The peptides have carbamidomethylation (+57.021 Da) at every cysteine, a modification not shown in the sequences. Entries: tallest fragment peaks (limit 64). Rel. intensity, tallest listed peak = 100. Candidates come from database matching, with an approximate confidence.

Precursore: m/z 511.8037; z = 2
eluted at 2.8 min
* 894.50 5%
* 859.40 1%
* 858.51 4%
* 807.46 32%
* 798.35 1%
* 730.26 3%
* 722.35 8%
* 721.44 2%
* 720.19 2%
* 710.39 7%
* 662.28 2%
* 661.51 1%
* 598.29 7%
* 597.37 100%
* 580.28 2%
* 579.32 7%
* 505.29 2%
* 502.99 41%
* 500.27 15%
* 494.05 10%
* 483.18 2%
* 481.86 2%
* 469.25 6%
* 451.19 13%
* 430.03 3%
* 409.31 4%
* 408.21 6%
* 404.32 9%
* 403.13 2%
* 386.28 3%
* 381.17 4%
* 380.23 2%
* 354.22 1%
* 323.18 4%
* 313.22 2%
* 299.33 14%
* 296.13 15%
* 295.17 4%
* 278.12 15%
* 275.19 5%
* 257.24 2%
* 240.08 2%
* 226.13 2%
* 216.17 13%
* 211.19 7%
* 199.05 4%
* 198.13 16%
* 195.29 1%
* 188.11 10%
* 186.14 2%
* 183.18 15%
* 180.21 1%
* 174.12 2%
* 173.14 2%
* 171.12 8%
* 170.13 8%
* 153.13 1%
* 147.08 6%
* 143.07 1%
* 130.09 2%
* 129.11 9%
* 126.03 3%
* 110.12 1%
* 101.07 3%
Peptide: QSPLPPQKK [0.99]
PTMs: none
Precursor mass error: +0.8 ppm
Bonds covered: 8 of 8
Neutral mass: 1021.593 Da
Peak identities:
ion	m/z
a1	101.07
y1-H2O	129.11
y1	147.08
a2	188.11
b2-H2O	198.13
b2	216.17
y2-H2O	257.24
y2	275.19
b3-H2O	295.17
b3-NH3	296.13
y5^2+	299.33
b3	313.22
y3-NH3	386.28
y3	403.13
y7^2+	404.32
b4-H2O	408.21
y4-NH3	483.18
y4	500.27
p-H2O^2+	502.99
b5-H2O	505.29
y5-H2O	579.32
y5	597.37
y5 M+1	598.29
y6	710.39
b7-H2O	730.26
y7	807.46
b8-H2O	858.51
y8	894.50

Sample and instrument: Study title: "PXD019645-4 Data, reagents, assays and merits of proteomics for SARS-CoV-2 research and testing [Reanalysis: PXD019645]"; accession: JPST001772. The enzyme used for digestion was trypsin. Which instrument? Orbitrap Fusion Lumos. Fragment m/z values are accurate only to about 0.5.